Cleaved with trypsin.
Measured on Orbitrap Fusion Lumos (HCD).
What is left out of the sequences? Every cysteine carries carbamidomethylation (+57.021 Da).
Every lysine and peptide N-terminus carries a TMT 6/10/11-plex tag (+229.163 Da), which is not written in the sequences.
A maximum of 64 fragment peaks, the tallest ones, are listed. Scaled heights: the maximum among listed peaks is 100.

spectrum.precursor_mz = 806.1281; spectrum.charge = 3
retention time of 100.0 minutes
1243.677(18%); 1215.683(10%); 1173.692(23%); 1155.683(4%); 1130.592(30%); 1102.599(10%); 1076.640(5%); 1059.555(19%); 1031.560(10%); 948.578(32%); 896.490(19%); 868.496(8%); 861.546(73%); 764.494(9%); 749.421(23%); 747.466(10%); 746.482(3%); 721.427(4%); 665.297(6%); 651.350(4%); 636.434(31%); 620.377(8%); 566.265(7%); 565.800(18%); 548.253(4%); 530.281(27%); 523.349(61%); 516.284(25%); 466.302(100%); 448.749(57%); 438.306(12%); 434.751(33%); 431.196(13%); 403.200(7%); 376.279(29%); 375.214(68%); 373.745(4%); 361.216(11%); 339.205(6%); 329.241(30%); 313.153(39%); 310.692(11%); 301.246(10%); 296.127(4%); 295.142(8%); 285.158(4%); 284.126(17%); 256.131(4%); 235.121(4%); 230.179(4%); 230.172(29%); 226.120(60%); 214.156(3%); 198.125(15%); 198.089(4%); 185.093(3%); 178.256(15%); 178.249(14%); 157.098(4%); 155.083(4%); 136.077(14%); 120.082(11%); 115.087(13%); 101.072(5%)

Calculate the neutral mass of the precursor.
2415.362 Da [(m/z − 1.00728) × 3].

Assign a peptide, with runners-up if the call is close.
VHPGEFYALPQSPQIFK, probability 0.99

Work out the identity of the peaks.
101.07 (imm Q), 120.08 (imm F), 136.08 (imm Y), 155.08 (PG internal), 157.10 (SP-CO internal), 185.09 (SP internal), 198.13 (PQ-CO internal), 226.12 (PQ internal), 230.17 (whole tag), 235.12 (HP internal), 284.13 (PGE internal), 295.14 (PQS-H2O internal), 301.25 (a1), 310.69 (b4^2+), 313.15 (PQS internal), 329.24 (b1), 339.21 (LPQ internal), 375.21 (b5^2+), 376.28 (y1), 431.20 (PGEF internal), 438.31 (a2), 448.75 (b6^2+), 466.30 (b2), 523.35 (y2), 530.28 (b7^2+), 565.80 (b8^2+), 620.38 (b4), 636.43 (y3), 651.35 (PQSPQI internal), 665.30 (PGEFYA internal), 721.43 (a5), 746.48 (y4-H2O), 747.47 (y4-NH3), 749.42 (b5), 764.49 (y4), 861.55 (y5), 868.50 (a6), 896.49 (b6), 948.58 (y6), 1031.56 (a7), 1059.56 (b7), 1076.64 (y7), 1102.60 (a8), 1130.59 (b8), 1155.68 (y8-H2O), 1173.69 (y8), 1215.68 (a9), 1243.68 (b9)

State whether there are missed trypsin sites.
The peptide contains none.